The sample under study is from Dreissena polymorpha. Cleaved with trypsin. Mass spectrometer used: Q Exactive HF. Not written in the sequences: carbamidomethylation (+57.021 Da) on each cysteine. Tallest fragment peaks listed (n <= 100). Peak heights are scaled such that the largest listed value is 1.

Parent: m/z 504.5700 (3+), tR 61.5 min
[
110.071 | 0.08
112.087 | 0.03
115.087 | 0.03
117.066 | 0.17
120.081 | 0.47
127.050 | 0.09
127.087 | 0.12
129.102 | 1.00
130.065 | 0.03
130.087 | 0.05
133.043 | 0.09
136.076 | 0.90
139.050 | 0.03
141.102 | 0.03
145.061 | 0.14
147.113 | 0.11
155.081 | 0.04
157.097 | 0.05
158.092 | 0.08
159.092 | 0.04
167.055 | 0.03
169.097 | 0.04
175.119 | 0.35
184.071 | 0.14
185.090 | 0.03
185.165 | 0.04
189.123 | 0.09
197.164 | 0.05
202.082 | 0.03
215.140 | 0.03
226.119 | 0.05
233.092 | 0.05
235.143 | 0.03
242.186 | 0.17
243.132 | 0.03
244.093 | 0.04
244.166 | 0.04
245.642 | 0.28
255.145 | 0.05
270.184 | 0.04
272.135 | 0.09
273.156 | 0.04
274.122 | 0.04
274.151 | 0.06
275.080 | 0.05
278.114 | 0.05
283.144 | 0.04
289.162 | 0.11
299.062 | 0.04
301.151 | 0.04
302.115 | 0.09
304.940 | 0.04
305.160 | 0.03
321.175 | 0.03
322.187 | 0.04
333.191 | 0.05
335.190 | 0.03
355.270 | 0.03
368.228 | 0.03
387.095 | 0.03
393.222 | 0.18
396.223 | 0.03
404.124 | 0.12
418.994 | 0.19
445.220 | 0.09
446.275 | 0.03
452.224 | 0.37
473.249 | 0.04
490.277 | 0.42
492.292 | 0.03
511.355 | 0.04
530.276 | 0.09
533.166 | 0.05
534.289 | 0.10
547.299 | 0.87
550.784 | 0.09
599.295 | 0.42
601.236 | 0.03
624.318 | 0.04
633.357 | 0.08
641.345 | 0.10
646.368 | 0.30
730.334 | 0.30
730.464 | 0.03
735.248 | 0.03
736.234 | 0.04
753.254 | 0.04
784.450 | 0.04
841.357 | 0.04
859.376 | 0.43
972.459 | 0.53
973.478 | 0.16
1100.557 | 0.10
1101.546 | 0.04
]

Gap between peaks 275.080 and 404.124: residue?
Measured gap 129.044 versus residue mass 129.043: a match to glutamate (E).

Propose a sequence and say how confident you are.
CNEEYGLVGPAFR
Est. probability: 99%

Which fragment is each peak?
* 175.119 = y1
* 322.187 = y2
* 393.222 = y3
* 490.277 = y4
* 245.642 = y4^2+
* 547.299 = y5
* 274.151 = y5^2+
* 646.368 = y6
* 275.080 = b2
* 404.124 = b3
* 533.166 = b4
* 753.254 = b6
* 158.092 = y1-17
* 305.160 = y2-17
* 473.249 = y4-17
* 530.276 = y5-17
* 387.095 = b3-17
* 735.248 = b6-18
* 133.043 = a1
* 226.119 = int(GPA)
* 112.087 = Imm-R-17
* 120.081 = Imm-F
* 136.076 = Imm-Y